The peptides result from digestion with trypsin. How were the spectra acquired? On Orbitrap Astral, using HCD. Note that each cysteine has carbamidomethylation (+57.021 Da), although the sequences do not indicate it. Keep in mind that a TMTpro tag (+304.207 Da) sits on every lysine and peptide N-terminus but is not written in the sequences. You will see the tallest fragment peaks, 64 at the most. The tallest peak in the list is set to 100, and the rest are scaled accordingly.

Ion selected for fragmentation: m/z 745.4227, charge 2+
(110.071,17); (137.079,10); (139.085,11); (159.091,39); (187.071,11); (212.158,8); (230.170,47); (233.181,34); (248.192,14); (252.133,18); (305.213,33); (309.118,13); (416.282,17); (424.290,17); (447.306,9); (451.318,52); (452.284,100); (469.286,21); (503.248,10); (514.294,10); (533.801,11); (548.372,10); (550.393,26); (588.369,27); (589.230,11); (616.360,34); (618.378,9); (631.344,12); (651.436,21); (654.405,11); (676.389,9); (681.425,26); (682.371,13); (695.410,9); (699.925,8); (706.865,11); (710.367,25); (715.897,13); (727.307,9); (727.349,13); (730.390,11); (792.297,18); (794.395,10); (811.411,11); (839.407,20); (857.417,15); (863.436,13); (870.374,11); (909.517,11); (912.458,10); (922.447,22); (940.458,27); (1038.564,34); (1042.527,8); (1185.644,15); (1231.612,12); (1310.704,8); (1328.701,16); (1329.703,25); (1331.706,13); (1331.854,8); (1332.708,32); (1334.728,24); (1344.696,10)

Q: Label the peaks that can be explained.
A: 451.318 y1; 550.393 y2; 651.436 y3; 909.517 y5; 1038.564 y6; 452.284 b1; 710.367 b3; 839.407 b4; 940.458 b5; 922.447 b5-H2O; 424.290 a1; 682.371 a3; 811.411 a4; 912.458 a5; 305.213 cleaved tag

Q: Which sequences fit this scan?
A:
* FEEETVK, high, 99%

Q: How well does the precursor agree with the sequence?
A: A theoretical m/z of 745.4233 puts the error at -0.8 ppm.

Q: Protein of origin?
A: Eukaryotic translation initiation factor 5B (EIF5B, O60841), residues 276 to 282.

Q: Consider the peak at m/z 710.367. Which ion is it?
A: At m/z 710.367 the ion is b3, which denotes the first 3 residues (FEE), charge 1+.

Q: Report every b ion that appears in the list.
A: b1, b3, b4 and b5.